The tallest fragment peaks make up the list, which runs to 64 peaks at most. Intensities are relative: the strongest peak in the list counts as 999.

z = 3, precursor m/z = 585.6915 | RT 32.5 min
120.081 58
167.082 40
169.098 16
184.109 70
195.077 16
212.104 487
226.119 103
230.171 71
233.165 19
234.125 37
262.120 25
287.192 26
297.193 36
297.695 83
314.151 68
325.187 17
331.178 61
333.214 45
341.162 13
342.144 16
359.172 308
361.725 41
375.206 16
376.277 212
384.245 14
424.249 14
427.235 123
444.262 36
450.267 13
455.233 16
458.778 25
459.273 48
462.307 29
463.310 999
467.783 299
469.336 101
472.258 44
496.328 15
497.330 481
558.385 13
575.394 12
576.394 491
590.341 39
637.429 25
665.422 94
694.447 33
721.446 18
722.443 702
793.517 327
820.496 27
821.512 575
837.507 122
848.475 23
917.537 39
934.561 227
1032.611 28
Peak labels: y_1 +K(tmt) at 376.28, y_2 +S at 463.31, y_3 +L at 576.39, y_5 +NF at 837.51, y_6 +P at 934.56, y_6^2 at 467.78, b_1 +(tmt)-G at 287.19, b_2 +P at 384.25, b_3 +I at 497.33, b_5 +PA at 665.42, b_6 +G at 722.44, b_7 +V at 821.51, b_9 +PN at 1032.61, y_3-H2O at 558.39, y_6-NH3 at 917.54, y_6-H2O^2 at 458.78, y_6-NH3^2 at 459.27, a_3 at 469.34, a_5 at 637.43, a_6 at 694.45, a_7 at 793.52, int PA at 169.10, int PN-CO at 184.11, int PN at 212.10, int PAG at 226.12, int NF-CO at 234.13, int NF at 262.12, int PAGV at 325.19, int PNF at 359.17, int NFL at 375.21, int PNFL at 472.26, imm F at 120.08, cleaved tag at 230.17
Top candidate: (tmt)-GPIPAGVPNFLSK(tmt)
Certainty: secure
Could also be: none close
Modified residues: a TMT 6/10/11-plex tag on the N-terminus and a TMT 6/10/11-plex tag on K13; Calculated mass: 1754.0496 Da; Backbone bonds with an ion: 11 of 12; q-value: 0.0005; Organism: Chlamydomonas reinhardtii; Measured neutral mass: 1754.053 Da; Order taken from the database: P4-A5

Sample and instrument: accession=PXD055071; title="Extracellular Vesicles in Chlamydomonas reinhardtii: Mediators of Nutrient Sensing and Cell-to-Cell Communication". The sample originates from Chlamydomonas reinhardtii. The study examines extracellular vesicles released by the green microalga Chlamydomonas reinhardtii at different growth stages and under nitrogen depletion. EV proteomes were compared across logarithmic growth, nitrogen depletion and plateau (stationary) stage cultures, each in triplicate. Sample details: material: extracellular vesicles from culture medium. enzyme=trypsin. Mass spectrometer Orbitrap Fusion, fragmentation HCD.